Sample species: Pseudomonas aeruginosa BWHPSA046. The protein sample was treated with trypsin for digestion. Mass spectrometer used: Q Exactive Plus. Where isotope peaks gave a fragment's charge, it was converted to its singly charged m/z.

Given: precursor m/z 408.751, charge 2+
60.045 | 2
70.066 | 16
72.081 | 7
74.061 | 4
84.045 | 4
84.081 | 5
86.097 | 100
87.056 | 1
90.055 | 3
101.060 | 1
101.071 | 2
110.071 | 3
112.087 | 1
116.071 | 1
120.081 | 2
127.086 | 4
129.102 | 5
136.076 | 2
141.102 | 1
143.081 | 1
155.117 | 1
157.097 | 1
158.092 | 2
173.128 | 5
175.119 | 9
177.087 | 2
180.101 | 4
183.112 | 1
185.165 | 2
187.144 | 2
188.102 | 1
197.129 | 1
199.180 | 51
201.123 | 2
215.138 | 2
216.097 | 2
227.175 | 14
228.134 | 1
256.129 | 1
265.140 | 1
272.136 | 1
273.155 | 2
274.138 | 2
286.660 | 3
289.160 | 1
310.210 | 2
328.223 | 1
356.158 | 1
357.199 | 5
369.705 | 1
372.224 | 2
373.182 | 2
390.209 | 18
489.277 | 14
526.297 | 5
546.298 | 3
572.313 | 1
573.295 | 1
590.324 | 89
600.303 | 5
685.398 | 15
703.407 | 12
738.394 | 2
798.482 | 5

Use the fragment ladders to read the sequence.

Neutral precursor mass: 815.487 Da, from m/z 408.751 at charge 2+.

For the y series, read from the C-terminus and start from water plus a proton (19.018):
y1 175.119: +156.101 = R
y2 289.160: +114.041 = N
y3 390.209: +101.049 = T
y4 489.277: +99.068 = V
y5 590.324: +101.047 = T
y6 703.407: +113.083 = L/I
Remainder from the last y ion to MH+: 113.09 = L/I

b ions, from the N-terminus, starting at a proton (1.007):
b2 227.175: +226.168 = perhaps L/I + L/I
b3 328.223: +101.048 = T

The peptide comes out as LLTVTNR, calculated mass 815.487 Da. Telling L from I takes more than these masses.

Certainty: 99%
Assigned peaks: {"86.097": "immonium L/I", "590.324": "y5", "199.180": "a2", "390.209": "y3", "685.398": "y6-H2O", "227.175": "b2", "489.277": "y4", "703.407": "y6", "175.119": "y1", "72.081": "immonium V", "173.128": "internal-TV-CO", "74.061": "immonium T", "286.660": "y5-H2O++", "201.123": "internal-TV", "373.182": "y3-NH3", "310.210": "b3-H2O", "216.097": "internal-TN", "215.138": "internal-LT", "158.092": "y1-NH3", "187.144": "internal-LT-CO", "87.056": "immonium N", "572.313": "y5-H2O", "183.112": "internal-TV-H2O", "573.295": "y5-NH3", "188.102": "internal-TN-CO", "112.087": "immonium R-NH3", "272.136": "y2-NH3", "197.129": "internal-LT-H2O", "289.160": "y2", "328.223": "b3"}